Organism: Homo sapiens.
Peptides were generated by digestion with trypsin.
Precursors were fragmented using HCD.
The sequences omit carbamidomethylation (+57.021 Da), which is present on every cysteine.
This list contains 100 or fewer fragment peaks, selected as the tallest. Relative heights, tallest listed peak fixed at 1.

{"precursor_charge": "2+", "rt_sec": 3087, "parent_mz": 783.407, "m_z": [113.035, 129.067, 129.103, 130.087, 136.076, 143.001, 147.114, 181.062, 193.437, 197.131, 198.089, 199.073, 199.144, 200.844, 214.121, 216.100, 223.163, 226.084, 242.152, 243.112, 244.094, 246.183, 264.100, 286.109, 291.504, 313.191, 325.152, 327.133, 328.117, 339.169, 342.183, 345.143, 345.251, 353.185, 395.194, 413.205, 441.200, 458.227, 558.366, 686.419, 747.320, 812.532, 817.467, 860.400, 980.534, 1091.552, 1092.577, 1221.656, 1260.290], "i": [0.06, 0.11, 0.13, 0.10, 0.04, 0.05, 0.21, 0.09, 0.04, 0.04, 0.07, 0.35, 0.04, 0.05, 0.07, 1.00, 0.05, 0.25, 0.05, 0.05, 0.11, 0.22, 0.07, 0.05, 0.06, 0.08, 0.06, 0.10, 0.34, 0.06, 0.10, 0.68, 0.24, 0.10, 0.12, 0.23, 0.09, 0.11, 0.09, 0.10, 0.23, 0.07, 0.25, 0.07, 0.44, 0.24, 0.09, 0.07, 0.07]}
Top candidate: TNQ(deam)LQYMQNVVVK
Conf.: 0.99
Other possibilities: none found
Modifications: deamidation on Q3
Elemental formula: C68H112N18O22S
Calculated monoisotopic mass: 1564.7919 Da
From protein: Bromodomain-containing protein 3 (BRD3, Q15059)
Location: 36-48
Precursor neutral mass: 1564.799 Da
Fragment ions:
129.103: y1-H2O
130.087: y1-NH3
136.076: imm Y
147.114: y1
198.089: b2-H2O
199.073: b2-NH3
199.144: VV internal
214.121: NV internal
216.100: b2
242.152: LQ internal
243.112: QN internal
244.094: NQ(deam) internal
246.183: y2
313.191: NVV internal
327.133: b3-H2O
328.117: b3-NH3
345.143: b3
345.251: y3
441.200: b4-NH3
458.227: b4
558.366: y5
686.419: y6
817.467: y7
980.534: y8
1091.552: y9-NH3